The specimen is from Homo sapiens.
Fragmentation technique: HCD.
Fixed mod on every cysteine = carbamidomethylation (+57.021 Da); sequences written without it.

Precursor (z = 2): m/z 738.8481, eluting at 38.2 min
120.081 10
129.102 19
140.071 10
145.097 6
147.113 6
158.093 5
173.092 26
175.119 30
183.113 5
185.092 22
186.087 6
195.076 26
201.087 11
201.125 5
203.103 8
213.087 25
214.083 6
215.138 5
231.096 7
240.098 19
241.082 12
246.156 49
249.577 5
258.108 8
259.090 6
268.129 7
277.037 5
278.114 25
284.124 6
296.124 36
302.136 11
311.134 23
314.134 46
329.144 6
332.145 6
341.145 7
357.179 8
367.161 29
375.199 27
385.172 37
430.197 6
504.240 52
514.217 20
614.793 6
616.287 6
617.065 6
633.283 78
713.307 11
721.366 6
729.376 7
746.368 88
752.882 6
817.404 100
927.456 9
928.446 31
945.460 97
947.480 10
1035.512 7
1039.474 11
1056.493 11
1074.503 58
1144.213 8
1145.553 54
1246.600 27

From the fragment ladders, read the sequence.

Precursor m/z 738.8481 at 2+ works out to 1475.682 Da neutral mass.

Series: y; read from: C-terminus; start: water plus a proton (19.018):
y1 175.119: +156.101 = R
y2 246.156: +71.037 = A
y3 375.199: +129.043 = E
y4 504.240: +129.041 = E
y5 633.283: +129.043 = E
y6 746.368: +113.085 = L/I
y7 817.404: +71.036 = A
y8 945.460: +128.056 = Q
y9 1074.503: +129.043 = E
y10 1145.553: +71.050 = A
y11 1246.600: +101.047 = T
MH+ exceeds the last y ion by 230.09, corresponding to a gap (could be E + T, or M + V, in either order)

The b series goes from the N-terminus, and its starting value is a proton (1.007):
b2 231.096: +230.089 = a gap (could be E + T, in either order)
b3 332.145: +101.049 = T

Sequence with mass gaps: [230.089]TAEQALEEEAR. Read L as L or I.

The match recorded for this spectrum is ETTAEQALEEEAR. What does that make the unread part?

Gap 230.089 -> ET (230.090)
The whole peptide comes to 1475.674 Da, against 1475.682 measured.

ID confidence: high
Interpreted peaks: 817.404 y7, 945.460 y8, 746.368 y6, 633.283 y5, 1074.503 y9, 1145.553 y10, 504.240 y4, 246.156 y2, 314.134 b3-18, 385.172 b4-18, 928.446 y8-17, 175.119 y1, 1246.600 y11, 375.199 y3, 173.092 int TA, 213.087 b2-18, 311.134 int AEQ-18, 514.217 b5-18, 240.098 int EQ-18, 241.082 int EE-18, 1056.493 y9-18, 713.307 b7-18, 201.087 int AE, 302.136 int TAE, 927.456 y8-18, 258.108 int EQ, 203.103 a2, 231.096 b2, 332.145 b3, 259.090 int EE, 614.793 y11-18^2, 329.144 int AEQ, 284.124 int TAE-18, 145.097 int TA-28, 158.093 y1-17